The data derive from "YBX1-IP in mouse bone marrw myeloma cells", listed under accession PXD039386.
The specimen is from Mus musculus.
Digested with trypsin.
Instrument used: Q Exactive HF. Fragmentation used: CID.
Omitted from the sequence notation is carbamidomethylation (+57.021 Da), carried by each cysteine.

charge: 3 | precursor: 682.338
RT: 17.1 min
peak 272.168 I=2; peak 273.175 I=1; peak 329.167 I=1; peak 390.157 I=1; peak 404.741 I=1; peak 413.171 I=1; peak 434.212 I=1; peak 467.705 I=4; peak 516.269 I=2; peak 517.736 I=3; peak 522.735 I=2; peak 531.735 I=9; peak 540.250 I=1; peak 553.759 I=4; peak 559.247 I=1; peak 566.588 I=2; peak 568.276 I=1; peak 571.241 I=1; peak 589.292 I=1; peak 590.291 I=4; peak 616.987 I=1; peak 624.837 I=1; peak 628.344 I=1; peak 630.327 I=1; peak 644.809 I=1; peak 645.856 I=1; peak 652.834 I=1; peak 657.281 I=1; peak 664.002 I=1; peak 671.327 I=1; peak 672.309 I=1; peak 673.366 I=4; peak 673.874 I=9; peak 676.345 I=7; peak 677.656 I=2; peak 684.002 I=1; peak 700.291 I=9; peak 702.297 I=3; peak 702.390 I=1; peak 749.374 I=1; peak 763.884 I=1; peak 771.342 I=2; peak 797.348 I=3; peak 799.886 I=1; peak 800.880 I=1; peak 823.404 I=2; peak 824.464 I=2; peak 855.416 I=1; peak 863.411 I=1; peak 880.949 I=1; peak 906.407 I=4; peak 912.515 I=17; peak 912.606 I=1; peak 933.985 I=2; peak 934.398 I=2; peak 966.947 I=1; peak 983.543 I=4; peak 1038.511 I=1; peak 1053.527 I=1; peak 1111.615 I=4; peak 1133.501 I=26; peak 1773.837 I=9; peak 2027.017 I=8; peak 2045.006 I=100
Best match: QAS[Dehydrated]GSSAEPHQAPLLSTEPR
Est. probability: 25%
Other possibilities: QASGS[Dehydrated]SAEPHQAPLLSTEPR (25%); QASGSS[Dehydrated]AEPHQAPLLSTEPR (20%); QASGSSAE[Dehydrated]PHQAPLLSTEPR (20%)
Precursor neutral mass: 2043.992 Da
Assignments for the leading candidate:
mz,ion
272.168,y2+
413.171,b5+
434.212,int. PHQA
467.705,b10++
522.735,b11-H2O++
531.735,b11++
571.241,b7+
589.292,y5+
624.837,y11++
672.309,b14++
673.366,y12++
676.345,parent-H2O+++
700.291,b8+
702.390,y6+
797.348,b9+
906.407,a10+
912.515,y8+
934.398,b10+
983.543,y9+
1111.615,y10+
1133.501,b12+
1773.837,b18+
2045.006,parent+